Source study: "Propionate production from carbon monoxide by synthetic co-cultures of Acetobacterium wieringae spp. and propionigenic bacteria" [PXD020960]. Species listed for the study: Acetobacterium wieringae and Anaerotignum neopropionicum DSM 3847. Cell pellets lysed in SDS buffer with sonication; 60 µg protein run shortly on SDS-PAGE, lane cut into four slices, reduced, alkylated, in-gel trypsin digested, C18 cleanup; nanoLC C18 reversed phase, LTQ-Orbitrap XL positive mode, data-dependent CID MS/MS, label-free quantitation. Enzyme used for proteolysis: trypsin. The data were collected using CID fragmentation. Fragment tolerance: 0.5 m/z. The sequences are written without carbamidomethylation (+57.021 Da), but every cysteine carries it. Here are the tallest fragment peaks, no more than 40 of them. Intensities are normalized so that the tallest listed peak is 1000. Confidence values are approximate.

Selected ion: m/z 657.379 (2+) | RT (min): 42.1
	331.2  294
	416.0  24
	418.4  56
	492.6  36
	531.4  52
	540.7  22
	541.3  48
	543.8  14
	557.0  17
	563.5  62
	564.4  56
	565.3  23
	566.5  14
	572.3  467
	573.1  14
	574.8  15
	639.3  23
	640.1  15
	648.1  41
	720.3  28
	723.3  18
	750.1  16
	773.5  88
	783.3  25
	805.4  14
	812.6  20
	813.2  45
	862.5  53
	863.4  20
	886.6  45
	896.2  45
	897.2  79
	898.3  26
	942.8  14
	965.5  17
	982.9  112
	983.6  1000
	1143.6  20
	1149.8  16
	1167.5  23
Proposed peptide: LGCPILEISALK
Certainty: 99%
Could also be: none in contention
Formula: C59H104N14O17S
Explained intensity: 73%
Bonds covered: 7 of 11
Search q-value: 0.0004
Taxon: Anaerotignum neopropionicum
Identified fragments:
| m/z | ion |
|---|---|
| 418.4 | y4 |
| 531.4 | y5 |
| 773.5 | y7 |
| 886.6 | y8 |
| 983.6 | y9 |
| 492.6 | y9²⁺ |
| 572.3 | y10²⁺ |
| 541.3 | b5 |
| 783.3 | b7 |
| 1167.5 | b11 |
| 563.5 | y10-H2O²⁺ |
| 331.2 | b3 or y3 |